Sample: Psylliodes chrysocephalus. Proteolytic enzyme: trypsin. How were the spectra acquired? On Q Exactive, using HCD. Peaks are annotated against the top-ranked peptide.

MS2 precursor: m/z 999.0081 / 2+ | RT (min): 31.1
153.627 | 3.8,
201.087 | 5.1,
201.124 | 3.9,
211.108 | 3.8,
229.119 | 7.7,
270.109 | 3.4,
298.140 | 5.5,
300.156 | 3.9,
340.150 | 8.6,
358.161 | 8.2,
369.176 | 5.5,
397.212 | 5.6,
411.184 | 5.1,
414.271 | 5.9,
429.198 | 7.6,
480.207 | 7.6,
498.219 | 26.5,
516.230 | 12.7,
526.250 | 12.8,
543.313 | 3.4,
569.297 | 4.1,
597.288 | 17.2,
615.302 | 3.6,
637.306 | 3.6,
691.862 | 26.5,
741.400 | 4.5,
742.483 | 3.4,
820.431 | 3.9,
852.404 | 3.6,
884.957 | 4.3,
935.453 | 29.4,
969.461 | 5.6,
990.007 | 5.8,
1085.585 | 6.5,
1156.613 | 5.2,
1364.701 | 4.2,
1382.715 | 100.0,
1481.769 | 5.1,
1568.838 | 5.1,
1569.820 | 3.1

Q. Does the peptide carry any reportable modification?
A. None to report.

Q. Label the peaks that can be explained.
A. y13 1382.715, y13^2 691.862, b5-H2O 498.219, b6-H2O 597.288, b5 516.230, b3-H2O 340.150, b3 358.161, b2 229.119, b4 429.198, y10 1085.585, y4 414.271, parent-H2O^2 990.007, b10 969.461, int(PEA) 298.140, y11 1156.613, b4-H2O 411.184, int(EA) 201.087, y14^2 741.400, y17^2 884.957, y13-H2O 1364.701, a2 201.124, y16^2 820.431, int(VEA) 300.156, b2-H2O 211.108, b6 615.302, y5 543.313

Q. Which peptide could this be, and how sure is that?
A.
1. EVEASVPEAGEEKVEGPLK (confidence 99%)